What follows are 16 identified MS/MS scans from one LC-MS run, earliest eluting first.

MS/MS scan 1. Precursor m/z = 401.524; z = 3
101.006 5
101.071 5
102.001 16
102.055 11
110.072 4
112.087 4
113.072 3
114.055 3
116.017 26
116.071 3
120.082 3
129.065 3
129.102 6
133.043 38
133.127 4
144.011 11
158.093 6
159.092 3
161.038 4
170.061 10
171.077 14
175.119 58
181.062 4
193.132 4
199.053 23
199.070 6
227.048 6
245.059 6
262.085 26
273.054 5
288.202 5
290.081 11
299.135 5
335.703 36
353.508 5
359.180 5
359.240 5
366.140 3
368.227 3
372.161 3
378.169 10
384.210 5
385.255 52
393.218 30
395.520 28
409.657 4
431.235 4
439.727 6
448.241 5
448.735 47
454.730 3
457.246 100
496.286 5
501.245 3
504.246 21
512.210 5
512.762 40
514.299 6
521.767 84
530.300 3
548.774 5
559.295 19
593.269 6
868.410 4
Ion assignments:
175.119 y1
288.202 y2
385.255 y3
193.132 y3^2+
514.299 y4
335.703 y5^2+
393.218 y6^2+
457.246 y7^2+
521.767 y8^2+
290.081 b2
409.657 b6^2+
158.093 y1-17
368.227 y3-17
496.286 y4-18
384.210 y6-18^2+
448.241 y7-18^2+
448.735 y7-17^2+
512.762 y8-18^2+
133.043 a1
262.085 a2
395.520 parent-18^3+
101.071 imm(Q)
102.055 imm(E)
112.087 imm(R-17)
Proposed sequence: C(cam)EQDREPLR (0.99)
Theoretical neutral mass: 1201.5510 Da

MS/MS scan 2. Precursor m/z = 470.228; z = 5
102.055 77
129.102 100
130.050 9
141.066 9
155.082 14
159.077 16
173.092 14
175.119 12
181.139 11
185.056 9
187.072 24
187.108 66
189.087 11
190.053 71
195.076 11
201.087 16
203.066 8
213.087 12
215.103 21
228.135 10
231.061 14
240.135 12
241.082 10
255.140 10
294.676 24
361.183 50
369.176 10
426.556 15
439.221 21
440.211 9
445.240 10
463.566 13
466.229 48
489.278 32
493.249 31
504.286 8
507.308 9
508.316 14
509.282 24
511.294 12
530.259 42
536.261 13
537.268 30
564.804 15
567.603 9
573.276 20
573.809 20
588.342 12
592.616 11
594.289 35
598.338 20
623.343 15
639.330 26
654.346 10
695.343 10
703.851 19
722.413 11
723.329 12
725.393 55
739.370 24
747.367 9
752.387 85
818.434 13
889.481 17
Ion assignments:
175.119 y1
361.183 y3
489.278 y4
588.342 y5
294.676 y5^2+
818.434 y7
889.481 y8
445.240 y8^2+
573.809 y10^2+
639.330 y11^2+
426.556 y11^3+
703.851 y12^2+
739.370 y13^2+
493.249 y13^3+
536.261 y14^3+
564.804 y10-18^2+
695.343 y12-17^2+
241.082 b2-18
369.176 b3-18
466.229 b4-18
537.268 b5-18
594.289 b6-18
723.329 b7-18
102.055 a1
155.082 int AT-18
159.077 int GE-28
173.092 int AT
187.072 int GE
201.087 int EA
Proposed sequence: EEKPAGEEAEMEKATEVKGER (0.99)
Theoretical neutral mass: 2346.1009 Da

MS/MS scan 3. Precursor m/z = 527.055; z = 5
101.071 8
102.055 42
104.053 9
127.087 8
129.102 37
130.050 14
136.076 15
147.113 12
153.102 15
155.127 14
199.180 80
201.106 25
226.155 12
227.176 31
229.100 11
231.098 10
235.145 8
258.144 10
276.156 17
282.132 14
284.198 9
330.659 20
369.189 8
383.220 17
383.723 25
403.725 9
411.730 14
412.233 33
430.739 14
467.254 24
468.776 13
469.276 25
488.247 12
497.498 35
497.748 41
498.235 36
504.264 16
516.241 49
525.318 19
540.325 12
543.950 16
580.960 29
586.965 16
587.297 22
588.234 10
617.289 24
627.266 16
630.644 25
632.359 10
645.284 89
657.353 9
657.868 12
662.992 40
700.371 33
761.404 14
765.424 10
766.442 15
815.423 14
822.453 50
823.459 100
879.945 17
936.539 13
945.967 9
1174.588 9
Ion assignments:
147.113 y1
276.156 y2
504.264 y4
632.359 y5
761.404 y6
430.739 y7^2+
488.247 y8^2+
1174.588 y11
700.371 y13^2+
467.254 y13^3+
815.423 y15^2+
543.950 y15^3+
879.945 y16^2+
586.965 y16^3+
630.644 y17^3+
662.992 y18^3+
516.241 b4
645.284 b5
129.102 y1-18
258.144 y2-18
369.189 b3-18
498.235 b4-18
627.266 b5-18
102.055 a1
617.289 a5
588.234 int PMETE
104.053 imm(M)
587.297 y16^3+ isotope
Proposed sequence: ERTEEPMETEPKGAADVEKVEEK (0.99)
Theoretical neutral mass: 2630.2381 Da

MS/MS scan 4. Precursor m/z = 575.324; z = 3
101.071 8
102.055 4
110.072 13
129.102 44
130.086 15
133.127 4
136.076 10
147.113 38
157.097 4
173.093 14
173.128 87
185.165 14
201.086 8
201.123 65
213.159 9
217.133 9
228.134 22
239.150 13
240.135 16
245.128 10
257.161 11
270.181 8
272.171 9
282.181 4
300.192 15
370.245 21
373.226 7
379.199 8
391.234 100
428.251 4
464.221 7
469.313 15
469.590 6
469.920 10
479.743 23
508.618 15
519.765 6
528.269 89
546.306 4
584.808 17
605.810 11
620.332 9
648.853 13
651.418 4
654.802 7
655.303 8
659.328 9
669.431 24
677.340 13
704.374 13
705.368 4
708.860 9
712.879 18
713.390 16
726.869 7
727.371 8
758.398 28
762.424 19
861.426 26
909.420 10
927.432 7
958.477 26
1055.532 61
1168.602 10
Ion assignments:
147.113 y1
379.199 y3
861.426 y7
958.477 y8
479.743 y8^2+
1055.532 y9
528.269 y9^2+
584.808 y10^2+
648.853 y11^2+
762.424 y13^2+
508.618 y13^3+
201.123 b2
300.192 b3
428.251 b4
669.431 b6
129.102 y1-18
130.086 y1-17
704.374 y12-17^2+
282.181 b3-18
651.418 b6-18
173.128 a2
185.165 int LV-28
213.159 int LV
228.134 int VQ
257.161 int QK
370.245 int QKL
469.313 int LVQK
677.340 int PPPNRD
101.071 imm(Q)
Proposed sequence: SLVQKLPPPNRDTMK (0.99)
Theoretical neutral mass: 1722.9451 Da

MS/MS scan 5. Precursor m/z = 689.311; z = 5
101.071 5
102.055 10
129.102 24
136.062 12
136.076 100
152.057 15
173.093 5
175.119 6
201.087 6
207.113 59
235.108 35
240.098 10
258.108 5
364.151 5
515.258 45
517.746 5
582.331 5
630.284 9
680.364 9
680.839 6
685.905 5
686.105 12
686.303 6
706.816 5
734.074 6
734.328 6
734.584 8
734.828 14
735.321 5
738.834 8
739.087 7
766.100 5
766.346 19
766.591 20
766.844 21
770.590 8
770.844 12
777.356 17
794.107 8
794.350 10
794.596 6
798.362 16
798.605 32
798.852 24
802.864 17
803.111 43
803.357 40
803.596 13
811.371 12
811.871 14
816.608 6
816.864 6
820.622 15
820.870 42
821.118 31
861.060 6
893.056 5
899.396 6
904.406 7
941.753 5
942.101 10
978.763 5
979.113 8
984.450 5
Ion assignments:
175.119 y1
515.258 y4
630.284 y5
777.356 y6
517.746 y8^2+
811.371 y13^2+
941.753 y23^3+
984.450 y24^3+
235.108 b2
364.151 b3
802.864 y13-17^2+
207.113 a2
685.905 parent-17^5+
101.071 imm(Q)
102.055 imm(E)
136.076 imm(Y)
686.105 parent-17^5+ isotope
686.303 parent-17^5+ 2nd isotope
811.871 y13^2+ isotope
Proposed sequence: YAEQQNEEEKNENSKSLEEEEKFDPNER (0.90)
Theoretical neutral mass: 3441.5080 Da

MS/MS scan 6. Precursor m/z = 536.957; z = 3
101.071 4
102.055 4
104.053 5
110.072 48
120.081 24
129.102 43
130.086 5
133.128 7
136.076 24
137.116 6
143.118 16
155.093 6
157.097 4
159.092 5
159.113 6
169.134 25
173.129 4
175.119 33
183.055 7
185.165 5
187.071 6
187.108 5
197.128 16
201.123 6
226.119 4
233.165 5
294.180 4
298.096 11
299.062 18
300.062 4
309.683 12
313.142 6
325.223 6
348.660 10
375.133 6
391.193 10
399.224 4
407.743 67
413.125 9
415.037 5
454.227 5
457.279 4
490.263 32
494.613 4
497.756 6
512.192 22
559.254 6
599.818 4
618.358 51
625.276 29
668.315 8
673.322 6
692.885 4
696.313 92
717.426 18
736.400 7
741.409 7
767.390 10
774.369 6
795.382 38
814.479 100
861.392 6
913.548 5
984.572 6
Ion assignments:
175.119 y1
391.193 y3
490.263 y4
618.358 y5
309.683 y5^2+
717.426 y6
814.479 y7
407.743 y7^2+
913.548 y8
457.279 y8^2+
736.400 y13^2+
298.096 b2
413.125 b3
512.192 b4
625.276 b5
313.142 b5^2+
696.313 b6
348.660 b6^2+
795.382 b7
668.315 a6
767.390 a7
169.134 int VP-28
173.129 int VT-28
197.128 int VP
201.123 int VT
325.223 int PVK
375.133 int C(cam)DV
399.224 int DVLA
110.072 imm(H)
Proposed sequence: HC(cam)DVLAVPVKVTDR (0.99)
Theoretical neutral mass: 1607.8454 Da

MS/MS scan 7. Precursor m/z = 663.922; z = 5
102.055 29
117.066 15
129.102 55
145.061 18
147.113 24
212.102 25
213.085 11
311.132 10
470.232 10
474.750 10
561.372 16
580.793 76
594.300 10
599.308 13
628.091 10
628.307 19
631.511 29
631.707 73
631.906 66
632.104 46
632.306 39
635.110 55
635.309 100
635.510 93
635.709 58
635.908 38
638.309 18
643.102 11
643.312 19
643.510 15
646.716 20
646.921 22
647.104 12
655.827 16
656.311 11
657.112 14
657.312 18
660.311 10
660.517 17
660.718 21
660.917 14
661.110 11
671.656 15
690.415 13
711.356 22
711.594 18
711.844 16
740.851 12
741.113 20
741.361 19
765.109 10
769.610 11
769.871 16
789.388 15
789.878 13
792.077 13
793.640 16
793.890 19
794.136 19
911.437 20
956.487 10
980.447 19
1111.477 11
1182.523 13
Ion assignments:
147.113 y1
561.372 y5
690.415 y6
474.750 y8^2+
580.793 y10^2+
638.309 y11^2+
635.110 y27^5+
145.061 b2
129.102 y1-18
117.066 a2
660.517 parent-17^5+
102.055 imm(E)
635.309 y27^5+ isotope
635.510 y27^5+ 2nd isotope
635.709 y27^5+ 3rd isotope
660.718 parent-17^5+ isotope
660.917 parent-17^5+ 2nd isotope
Proposed sequence: SGPNTQNEDIEKEVKEEIDPDEEESAKKK (0.90)
Theoretical neutral mass: 3314.5638 Da

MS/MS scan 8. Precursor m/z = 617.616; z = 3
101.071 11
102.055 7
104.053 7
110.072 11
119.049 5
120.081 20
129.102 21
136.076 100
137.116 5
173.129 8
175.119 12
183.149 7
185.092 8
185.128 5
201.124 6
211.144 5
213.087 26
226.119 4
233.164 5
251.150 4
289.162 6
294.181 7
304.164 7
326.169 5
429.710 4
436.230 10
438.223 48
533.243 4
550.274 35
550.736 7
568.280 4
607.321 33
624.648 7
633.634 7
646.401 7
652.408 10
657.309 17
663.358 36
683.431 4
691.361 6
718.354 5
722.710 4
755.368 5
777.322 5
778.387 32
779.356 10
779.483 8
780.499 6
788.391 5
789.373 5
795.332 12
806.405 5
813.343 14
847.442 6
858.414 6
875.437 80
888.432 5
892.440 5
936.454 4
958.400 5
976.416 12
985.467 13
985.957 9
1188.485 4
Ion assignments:
175.119 y1
289.162 y2
436.230 y3
550.274 y4
663.358 y5
778.387 y6
875.437 y7
438.223 y7^2+
813.343 b7
976.416 b8
1188.485 b10
533.243 y4-17
858.414 y7-17
429.710 y7-17^2+
795.332 b7-18
958.400 b8-18
185.092 int PD-28
213.087 int PD
326.169 int PDI
102.055 imm(E)
104.053 imm(M)
120.081 imm(F)
136.076 imm(Y)
Proposed sequence: MKSEYSSYPDINFNR (0.98)
Theoretical neutral mass: 1849.8305 Da

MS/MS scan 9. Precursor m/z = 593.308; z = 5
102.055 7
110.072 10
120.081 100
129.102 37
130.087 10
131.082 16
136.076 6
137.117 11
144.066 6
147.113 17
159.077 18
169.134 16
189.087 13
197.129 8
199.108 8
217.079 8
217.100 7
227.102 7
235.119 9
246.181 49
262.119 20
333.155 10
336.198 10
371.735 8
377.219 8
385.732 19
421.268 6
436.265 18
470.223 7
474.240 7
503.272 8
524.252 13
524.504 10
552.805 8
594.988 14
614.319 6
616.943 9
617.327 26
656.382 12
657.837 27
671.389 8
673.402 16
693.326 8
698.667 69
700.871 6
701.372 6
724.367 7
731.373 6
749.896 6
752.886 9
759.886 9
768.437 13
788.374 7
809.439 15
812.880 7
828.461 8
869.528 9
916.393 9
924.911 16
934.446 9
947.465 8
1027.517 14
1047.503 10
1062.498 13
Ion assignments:
147.113 y1
246.181 y2
947.465 y8
474.240 y8^2+
1062.498 y9
812.880 y14^2+
934.446 y16^2+
1047.503 y18^2+
698.667 y18^3+
262.119 b2
333.155 b3
673.402 b6
385.732 b7^2+
869.528 b8
129.102 y1-18
130.087 y1-17
656.382 b6-17
377.219 b7-17^2+
169.134 int VP-28
197.129 int VP
199.108 int PE-28
227.102 int PE
470.223 int PEDK
102.055 imm(E)
120.081 imm(F)
136.076 imm(Y)
Proposed sequence: FNALKVPVPEDKYTAQVDAEEKEDVK (0.90)
Theoretical neutral mass: 2961.4971 Da

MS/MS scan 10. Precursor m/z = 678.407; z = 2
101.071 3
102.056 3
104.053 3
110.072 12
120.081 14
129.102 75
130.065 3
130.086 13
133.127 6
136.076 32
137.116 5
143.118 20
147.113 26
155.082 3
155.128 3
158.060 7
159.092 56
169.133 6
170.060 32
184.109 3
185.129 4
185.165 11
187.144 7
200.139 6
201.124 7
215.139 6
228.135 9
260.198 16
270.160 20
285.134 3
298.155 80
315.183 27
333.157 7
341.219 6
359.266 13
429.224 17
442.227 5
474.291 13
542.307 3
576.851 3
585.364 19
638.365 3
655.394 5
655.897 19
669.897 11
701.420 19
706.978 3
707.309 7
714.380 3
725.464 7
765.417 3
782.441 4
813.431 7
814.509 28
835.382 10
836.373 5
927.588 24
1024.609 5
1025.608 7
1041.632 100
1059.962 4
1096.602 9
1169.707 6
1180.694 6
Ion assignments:
147.113 y1
260.198 y2
359.266 y3
474.291 y4
701.420 y6
814.509 y7
927.588 y8
1041.632 y9
1169.707 y10
585.364 y10^2+
315.183 b2
429.224 b3
542.307 b4
655.394 b5
1096.602 b9
129.102 y1-18
130.086 y1-17
1024.609 y9-17
576.851 y10-17^2+
298.155 b2-17
638.365 b5-17
669.897 parent-17^2+
200.139 int NL-28
228.135 int NL
341.219 int NLL
442.227 int NLDV
159.092 imm(W)
Proposed sequence: WKNLLNLDVIK (0.99)
Theoretical neutral mass: 1354.7973 Da

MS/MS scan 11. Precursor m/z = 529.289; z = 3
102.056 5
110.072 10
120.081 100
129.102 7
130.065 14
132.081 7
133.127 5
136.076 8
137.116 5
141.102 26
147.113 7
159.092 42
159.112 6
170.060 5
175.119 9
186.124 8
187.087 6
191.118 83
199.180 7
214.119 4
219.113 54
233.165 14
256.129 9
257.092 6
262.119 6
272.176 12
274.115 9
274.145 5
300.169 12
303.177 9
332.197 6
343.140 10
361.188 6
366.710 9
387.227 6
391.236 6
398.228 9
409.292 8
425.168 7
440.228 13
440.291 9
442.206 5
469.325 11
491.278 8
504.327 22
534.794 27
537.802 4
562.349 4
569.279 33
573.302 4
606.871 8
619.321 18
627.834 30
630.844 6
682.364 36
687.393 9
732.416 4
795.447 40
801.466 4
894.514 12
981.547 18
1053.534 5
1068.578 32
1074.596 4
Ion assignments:
175.119 y1
303.177 y2
569.279 y4
682.364 y5
795.447 y6
398.228 y6^2+
894.514 y7
981.547 y8
491.278 y8^2+
1068.578 y9
534.794 y9^2+
627.834 y10^2+
219.113 b2
332.197 b3
619.321 y10-17^2+
191.118 a2
272.176 int IW-28
300.169 int IW
387.227 int SSVL
102.056 imm(E)
110.072 imm(H)
120.081 imm(F)
159.092 imm(W)
Proposed sequence: AFIWSSVLIEHQR (0.99)
Theoretical neutral mass: 1584.8413 Da

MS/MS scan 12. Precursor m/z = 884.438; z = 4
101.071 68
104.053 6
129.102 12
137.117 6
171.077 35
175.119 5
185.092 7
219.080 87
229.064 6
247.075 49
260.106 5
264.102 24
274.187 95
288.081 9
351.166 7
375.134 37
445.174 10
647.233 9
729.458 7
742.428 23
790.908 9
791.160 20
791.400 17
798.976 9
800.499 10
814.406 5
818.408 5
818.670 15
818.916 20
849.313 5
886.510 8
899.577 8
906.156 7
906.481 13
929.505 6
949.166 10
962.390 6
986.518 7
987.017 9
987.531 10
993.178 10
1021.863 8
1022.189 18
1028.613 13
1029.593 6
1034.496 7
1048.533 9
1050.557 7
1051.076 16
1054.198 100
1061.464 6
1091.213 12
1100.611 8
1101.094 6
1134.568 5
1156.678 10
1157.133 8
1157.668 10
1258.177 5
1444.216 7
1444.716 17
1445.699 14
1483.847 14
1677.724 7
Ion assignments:
175.119 y1
274.187 y2
729.458 y6
800.499 y7
899.577 y8
1028.613 y9
1483.847 y13
742.428 y13^2+
798.976 y14^2+
986.518 y17^2+
1050.557 y18^2+
906.156 y24^3+
949.166 y25^3+
1021.863 y27^3+
1054.198 y28^3+
790.908 y28^4+
247.075 b2
375.134 b3
229.064 b2-18
219.080 a2
185.092 int PS
260.106 int MQ
445.174 int PSME
647.233 int PSMESD
101.071 imm(Q)
104.053 imm(M)
791.160 y28^4+ isotope
987.017 y17^2+ isotope
1022.189 y27^3+ isotope
Proposed sequence: DMQPSMESDMALVKDMELPTEKEVALVKDVR (0.99)
Theoretical neutral mass: 3533.7126 Da

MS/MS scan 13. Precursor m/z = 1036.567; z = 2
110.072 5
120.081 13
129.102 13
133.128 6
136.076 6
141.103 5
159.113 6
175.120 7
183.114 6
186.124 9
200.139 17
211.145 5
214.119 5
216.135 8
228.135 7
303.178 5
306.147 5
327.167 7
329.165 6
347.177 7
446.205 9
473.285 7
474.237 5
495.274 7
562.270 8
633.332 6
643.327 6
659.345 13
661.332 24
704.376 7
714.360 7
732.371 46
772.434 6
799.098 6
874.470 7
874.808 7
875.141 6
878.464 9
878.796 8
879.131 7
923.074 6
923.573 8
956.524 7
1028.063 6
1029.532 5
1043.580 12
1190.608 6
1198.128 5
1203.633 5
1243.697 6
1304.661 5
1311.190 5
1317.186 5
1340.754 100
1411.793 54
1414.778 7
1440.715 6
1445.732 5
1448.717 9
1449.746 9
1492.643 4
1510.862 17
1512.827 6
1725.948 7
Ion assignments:
175.120 y1
303.178 y3
473.285 y5
659.345 y7
772.434 y8
1043.580 y11
1243.697 y13
1340.754 y14
1411.793 y15
1510.862 y16
1725.948 y18
216.135 b2
347.177 b3
562.270 b5
661.332 b6
732.371 b7
1029.532 b10
329.165 b3-18
643.327 b6-18
714.360 b7-18
704.376 a7
1028.063 parent-17^2+
200.139 int QV-28
228.135 int QV
446.205 int MSQV
Proposed sequence: SKMSQVAPSLSALIGEAVGAR (0.99)
Theoretical neutral mass: 2071.1096 Da

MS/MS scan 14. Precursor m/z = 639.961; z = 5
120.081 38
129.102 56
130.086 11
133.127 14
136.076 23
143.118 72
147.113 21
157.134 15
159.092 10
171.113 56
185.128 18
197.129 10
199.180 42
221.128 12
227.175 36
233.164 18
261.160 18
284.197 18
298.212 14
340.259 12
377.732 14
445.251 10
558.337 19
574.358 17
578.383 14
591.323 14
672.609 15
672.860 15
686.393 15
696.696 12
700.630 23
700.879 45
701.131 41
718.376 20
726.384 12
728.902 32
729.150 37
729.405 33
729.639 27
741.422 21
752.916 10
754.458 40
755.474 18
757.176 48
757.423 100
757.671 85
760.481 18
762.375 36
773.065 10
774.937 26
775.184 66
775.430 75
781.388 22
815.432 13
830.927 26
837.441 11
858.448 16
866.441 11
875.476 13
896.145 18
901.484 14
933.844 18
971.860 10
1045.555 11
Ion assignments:
147.113 y1
901.484 y8
866.441 y15^2+
696.696 y18^3+
815.432 y21^3+
858.448 y22^3+
896.145 y23^3+
933.844 y24^3+
171.113 b2
284.197 b3
129.102 y1-18
130.086 y1-17
729.405 y6-18
143.118 a2
298.212 int ALL
340.259 int LLL
120.081 imm(F)
Proposed sequence: VALLLLEKEVLDKNDM(ox)VELLGPRPFAEK (0.90)
Theoretical neutral mass: 3194.7625 Da

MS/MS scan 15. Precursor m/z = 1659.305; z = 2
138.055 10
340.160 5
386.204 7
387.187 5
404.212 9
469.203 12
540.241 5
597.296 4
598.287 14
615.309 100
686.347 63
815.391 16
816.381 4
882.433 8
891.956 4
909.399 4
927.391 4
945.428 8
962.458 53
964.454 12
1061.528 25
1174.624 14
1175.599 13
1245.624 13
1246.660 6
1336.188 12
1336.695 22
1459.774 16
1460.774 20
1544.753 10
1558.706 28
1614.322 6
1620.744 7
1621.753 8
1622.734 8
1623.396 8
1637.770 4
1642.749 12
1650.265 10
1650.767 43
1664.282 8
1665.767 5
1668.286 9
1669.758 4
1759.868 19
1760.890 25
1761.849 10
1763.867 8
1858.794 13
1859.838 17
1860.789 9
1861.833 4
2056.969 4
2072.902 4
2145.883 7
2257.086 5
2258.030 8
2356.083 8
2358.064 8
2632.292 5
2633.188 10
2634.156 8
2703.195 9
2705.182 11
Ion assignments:
404.212 y3
615.309 y5
686.347 y6
815.391 y7
962.458 y8
1061.528 y9
1174.624 y10
1245.624 y11
1459.774 y13
1759.868 y16
1336.188 y24^2+
1558.706 b14
1858.794 b17
2257.086 b21
2632.292 b24
386.204 y3-18
387.187 y3-17
597.296 y5-18
598.287 y5-17
945.428 y8-17
2056.969 y19-18
1650.265 parent-18^2+
1650.767 parent-17^2+
340.160 int PNQ
469.203 int PNQE
1336.695 y24^2+ isotope
1460.774 y13 isotope
Proposed sequence: C(cam)AGNEDIITLRAEDNADTLALVFEAPNQEK (0.90)
Theoretical neutral mass: 3316.5881 Da

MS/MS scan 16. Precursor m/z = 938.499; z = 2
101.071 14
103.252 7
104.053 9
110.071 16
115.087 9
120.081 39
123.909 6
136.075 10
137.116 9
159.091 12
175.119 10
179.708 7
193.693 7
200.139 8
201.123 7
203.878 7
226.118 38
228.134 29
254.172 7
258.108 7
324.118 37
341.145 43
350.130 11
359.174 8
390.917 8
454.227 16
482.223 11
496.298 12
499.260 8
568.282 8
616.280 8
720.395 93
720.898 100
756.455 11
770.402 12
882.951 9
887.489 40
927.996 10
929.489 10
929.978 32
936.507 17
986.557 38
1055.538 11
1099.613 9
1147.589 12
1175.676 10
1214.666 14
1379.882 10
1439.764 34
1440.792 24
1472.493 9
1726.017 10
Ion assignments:
175.119 y1
496.298 y4
756.455 y6
887.489 y7
986.557 y8
1214.666 y10
1439.764 y12
720.395 y12^2+
324.118 b3
929.489 parent-18^2+
929.978 parent-17^2+
226.118 int PQ
341.145 int PQD
454.227 int LPQD
101.071 imm(Q)
104.053 imm(M)
110.071 imm(H)
120.081 imm(F)
720.898 y12^2+ isotope
Proposed sequence: (pyro)-QDPLPQDLVMFLHALR (0.99)
Theoretical neutral mass: 1874.9713 Da

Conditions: The sample was sourced from Homo sapiens. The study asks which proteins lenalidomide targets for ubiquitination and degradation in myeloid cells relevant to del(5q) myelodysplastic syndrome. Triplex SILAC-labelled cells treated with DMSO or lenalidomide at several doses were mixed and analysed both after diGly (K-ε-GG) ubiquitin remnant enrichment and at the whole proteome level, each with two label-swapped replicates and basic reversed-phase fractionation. Triplex SILAC-labelled cells treated with DMSO or lenalidomide; lysates digested, either anti-K-ε-GG (diGly) peptide enrichment or whole proteome; basic reversed-phase fractionation; LC-MS/MS on Q Exactive. Experimental condition: extract: whole proteome; method: triplex SILAC (light/medium/heavy), basic reversed-phase fractionation, Q Exactive; silac mix: light DMSO, medium lenalidomide 1 uM, heavy lenalidomide 10 uM; fraction: 04. Enzyme used for proteolysis: trypsin. Fragmentation technique: HCD.